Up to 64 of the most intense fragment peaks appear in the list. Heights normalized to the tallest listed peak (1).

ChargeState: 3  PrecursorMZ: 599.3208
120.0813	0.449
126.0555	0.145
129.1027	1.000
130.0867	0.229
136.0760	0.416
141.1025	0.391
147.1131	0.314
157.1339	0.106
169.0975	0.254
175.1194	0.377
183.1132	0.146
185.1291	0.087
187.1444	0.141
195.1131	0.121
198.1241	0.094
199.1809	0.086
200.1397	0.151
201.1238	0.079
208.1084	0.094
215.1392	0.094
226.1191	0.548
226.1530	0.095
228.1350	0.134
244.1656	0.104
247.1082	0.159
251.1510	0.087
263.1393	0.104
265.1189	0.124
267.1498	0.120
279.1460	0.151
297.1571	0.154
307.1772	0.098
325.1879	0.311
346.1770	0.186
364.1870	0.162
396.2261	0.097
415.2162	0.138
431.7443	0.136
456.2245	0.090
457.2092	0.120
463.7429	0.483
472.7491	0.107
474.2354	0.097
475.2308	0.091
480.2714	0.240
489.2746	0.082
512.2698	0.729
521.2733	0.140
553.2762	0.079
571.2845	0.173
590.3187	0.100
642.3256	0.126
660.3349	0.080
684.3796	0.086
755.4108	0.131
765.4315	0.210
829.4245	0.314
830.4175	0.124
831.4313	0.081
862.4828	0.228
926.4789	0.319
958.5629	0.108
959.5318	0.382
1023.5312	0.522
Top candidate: not identified

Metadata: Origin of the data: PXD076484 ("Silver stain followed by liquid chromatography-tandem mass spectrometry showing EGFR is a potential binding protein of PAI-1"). Sample species: Homo sapiens. Sample details: strain: Panc-1; material: pancreatic ductal adenocarcinoma cells; treatment: pull-down with bait Flag-PAI-1; extract: anti-Flag immunoprecipitate. The proteins were cleaved with trypsin. Which instrument and fragmentation? Q Exactive Plus and HCD.